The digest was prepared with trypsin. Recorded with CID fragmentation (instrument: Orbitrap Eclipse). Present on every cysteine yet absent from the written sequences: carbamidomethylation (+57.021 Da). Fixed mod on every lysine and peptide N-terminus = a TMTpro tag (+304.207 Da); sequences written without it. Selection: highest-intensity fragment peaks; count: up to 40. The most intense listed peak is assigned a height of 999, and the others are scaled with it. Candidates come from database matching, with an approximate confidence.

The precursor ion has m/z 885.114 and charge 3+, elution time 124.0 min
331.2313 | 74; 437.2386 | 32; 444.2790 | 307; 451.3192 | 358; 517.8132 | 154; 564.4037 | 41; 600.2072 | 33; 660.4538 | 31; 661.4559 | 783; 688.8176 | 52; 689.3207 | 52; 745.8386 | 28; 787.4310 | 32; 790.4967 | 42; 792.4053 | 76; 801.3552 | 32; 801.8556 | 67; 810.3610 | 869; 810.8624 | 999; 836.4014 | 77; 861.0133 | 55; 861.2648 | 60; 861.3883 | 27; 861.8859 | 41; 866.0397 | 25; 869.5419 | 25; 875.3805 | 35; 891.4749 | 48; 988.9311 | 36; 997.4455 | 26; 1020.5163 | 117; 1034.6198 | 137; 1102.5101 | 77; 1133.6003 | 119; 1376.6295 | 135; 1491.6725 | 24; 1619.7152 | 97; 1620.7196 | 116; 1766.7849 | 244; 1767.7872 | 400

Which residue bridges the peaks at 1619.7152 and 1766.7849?
The gap equals 147.0697 and corresponds to phenylalanine (F), which has a residue mass of 147.0684.

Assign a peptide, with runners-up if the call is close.
QETEVELY[+79.9663]NEFPEPIK
Posterior probability: 0.99

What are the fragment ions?
451.3192 [y1 +K], 564.4037 [y2 +I], 661.4559 [y3 +P], 331.2313 [y3 2+], 790.4967 [y4 +E], 444.2790 [y5 2+ +P], 1034.6198 [y6 +F], 517.8132 [y6 2+], 792.4053 [b4], 891.4749 [b5 +V], 1020.5163 [b6 +E], 1133.6003 [b7 +L], 1376.6295 [b8 +Y[+79.9663]], 1619.7152 [b10 +NE], 1766.7849 [b11 +F], 869.5419 [y5-H2O], 437.2386 [int. PEPI], 600.2072 [int. ELY[+79.9663]N], 1620.7196 [b10 M+1], 1767.7872 [b11 M+1]

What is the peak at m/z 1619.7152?
mz=1619.7152; ion=b10; description=the first 10 residues (QETEVELYNE), charge 1+

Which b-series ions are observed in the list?
b4, b5, b6, b7, b8, b10 and b11.

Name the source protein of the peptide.
Ras-related protein Rab-7a (Rab7a, P51150), residues 176 to 191.

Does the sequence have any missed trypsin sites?
Zero missed sites.